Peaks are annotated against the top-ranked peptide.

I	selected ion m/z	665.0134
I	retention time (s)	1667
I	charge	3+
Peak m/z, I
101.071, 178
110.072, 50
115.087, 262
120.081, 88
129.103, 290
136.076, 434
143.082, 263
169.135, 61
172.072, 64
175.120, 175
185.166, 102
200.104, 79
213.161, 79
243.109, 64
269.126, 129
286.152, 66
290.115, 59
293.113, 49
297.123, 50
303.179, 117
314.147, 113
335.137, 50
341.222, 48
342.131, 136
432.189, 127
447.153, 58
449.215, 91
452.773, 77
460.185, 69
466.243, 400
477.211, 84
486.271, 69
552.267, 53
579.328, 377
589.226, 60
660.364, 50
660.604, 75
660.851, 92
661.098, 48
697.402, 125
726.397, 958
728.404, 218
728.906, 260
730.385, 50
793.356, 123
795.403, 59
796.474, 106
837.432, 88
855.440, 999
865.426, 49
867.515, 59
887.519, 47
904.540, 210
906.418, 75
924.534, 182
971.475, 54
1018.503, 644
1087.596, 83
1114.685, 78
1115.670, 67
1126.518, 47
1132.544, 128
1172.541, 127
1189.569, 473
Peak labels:
mz,ion
136.076,immonium Y
924.534,b9+
101.071,immonium Q
697.402,b6+
793.356,y8+
796.474,b7+
1087.596,b10+
867.515,b8+
1126.518,y11+
Proposed sequence: RLQELGVAGYLEQM(+15.99)GGAKG
Match probability: 90%
Alternatives: -
Molecular formula: C85H141N25O28S
Precursor error: +4.3 ppm
Explained intensity: 13%
Bonds covered: 6 of 18
Residues whose order the peaks leave open: R1-G6, E12-G19

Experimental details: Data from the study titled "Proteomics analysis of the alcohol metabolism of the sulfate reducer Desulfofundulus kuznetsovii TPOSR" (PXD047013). The sample was taken from Desulfofundulus sp. TPOSR. enzyme=trypsin. The spectra come from Orbitrap Exploris 480, and fragmentation was by HCD.